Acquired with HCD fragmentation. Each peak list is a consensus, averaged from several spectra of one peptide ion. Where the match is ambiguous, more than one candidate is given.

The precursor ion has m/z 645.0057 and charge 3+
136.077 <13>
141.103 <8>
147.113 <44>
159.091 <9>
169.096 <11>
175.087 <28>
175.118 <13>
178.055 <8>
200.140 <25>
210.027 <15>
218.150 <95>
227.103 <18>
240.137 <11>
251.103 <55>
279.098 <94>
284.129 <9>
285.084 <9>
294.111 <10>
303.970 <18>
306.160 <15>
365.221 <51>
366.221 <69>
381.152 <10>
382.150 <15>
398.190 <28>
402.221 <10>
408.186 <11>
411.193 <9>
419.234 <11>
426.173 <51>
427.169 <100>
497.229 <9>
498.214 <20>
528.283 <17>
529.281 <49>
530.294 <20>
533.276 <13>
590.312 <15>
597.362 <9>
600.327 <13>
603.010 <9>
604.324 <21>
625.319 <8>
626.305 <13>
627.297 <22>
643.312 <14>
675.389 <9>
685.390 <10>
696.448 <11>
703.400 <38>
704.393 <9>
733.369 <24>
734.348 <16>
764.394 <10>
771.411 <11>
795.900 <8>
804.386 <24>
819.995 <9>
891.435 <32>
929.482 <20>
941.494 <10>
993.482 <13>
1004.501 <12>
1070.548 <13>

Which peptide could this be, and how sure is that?
KSSSSLLPELSAEANPFR, probability 99%

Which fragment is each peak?
175.12 is y1+, 419.23 is y3+, 533.28 is y4+, 604.32 is y5+, 733.37 is y6+, 804.39 is y7+, 891.44 is y8+, 1004.50 is y9+, 590.31 is b6+, 703.40 is b7+, 929.48 is b9+, 402.22 is y3-NH3+, 685.39 is b7-H2O+, 704.39 is b7+ 13C

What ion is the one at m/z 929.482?
The peak at m/z 929.482 is assigned to b9+, which represents the first 9 residues (KSSSSLLPE), charge 1+.

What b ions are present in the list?
b6, b7 and b9.

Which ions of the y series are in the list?
y1, y3, y4, y5, y6, y7, y8 and y9.